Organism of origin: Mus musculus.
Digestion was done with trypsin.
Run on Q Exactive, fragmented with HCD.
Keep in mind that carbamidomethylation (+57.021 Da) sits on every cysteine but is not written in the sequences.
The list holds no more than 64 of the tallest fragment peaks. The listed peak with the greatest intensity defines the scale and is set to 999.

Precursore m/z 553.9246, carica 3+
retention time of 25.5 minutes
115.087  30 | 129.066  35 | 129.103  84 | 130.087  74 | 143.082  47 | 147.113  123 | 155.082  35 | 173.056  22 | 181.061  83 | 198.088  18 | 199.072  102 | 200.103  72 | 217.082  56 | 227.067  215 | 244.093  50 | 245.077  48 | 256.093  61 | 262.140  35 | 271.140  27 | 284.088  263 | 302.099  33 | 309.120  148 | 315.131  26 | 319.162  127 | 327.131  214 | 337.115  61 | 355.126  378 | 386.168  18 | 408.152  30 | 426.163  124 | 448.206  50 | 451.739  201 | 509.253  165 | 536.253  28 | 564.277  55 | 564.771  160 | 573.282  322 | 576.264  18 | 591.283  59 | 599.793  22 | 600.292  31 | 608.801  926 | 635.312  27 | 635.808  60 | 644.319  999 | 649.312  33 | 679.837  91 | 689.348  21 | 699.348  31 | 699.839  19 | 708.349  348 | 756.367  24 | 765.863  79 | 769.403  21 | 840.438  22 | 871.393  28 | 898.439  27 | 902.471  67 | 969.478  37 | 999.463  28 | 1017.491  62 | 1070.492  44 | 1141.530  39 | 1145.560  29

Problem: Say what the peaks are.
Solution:
| m/z | ion |
|---|---|
| 644.319 | y12++ |
| 608.801 | y11++ |
| 355.126 | b4-H2O |
| 708.349 | y14++ |
| 573.282 | y10++ |
| 284.088 | b3-H2O |
| 227.067 | b2-H2O |
| 451.739 | y8++ |
| 509.253 | y9++ |
| 564.771 | y10-NH3++ |
| 319.162 | y3 |
| 426.163 | b5-H2O |
| 147.113 | y1 |
| 679.837 | y13++ |
| 129.103 | y1-H2O |
| 765.863 | y15++ |
| 130.087 | y1-NH3 |
| 200.103 | AQ internal |
| 902.471 | y8 |
| 1017.491 | y9 |
| 635.808 | y12-NH3++ |
| 217.082 | a2 |
| 564.277 | y10-H2O++ |
| 448.206 | y4 |
| 244.093 | QD internal |
| 245.077 | b2 |
| 143.082 | AA internal |
| 129.066 | GA internal |
| 262.140 | y2 |
| 302.099 | b3 |
| 600.292 | y11-NH3++ |
| 699.348 | y14-H2O++ |
| 115.087 | AA-CO internal |
| 1145.560 | y10 |
| 635.312 | y12-H2O++ |
| 271.140 | AAQ internal |
| 315.131 | AQD internal |
| 173.056 | DG internal |
| 599.793 | y11-H2O++ |
| 689.348 | y6 |
| 699.839 | y14-NH3++ |
| 386.168 | AAQD internal |
| 576.264 | y5 |

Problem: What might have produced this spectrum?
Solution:
1) EDGAAAQDGRLQEGDK: very strong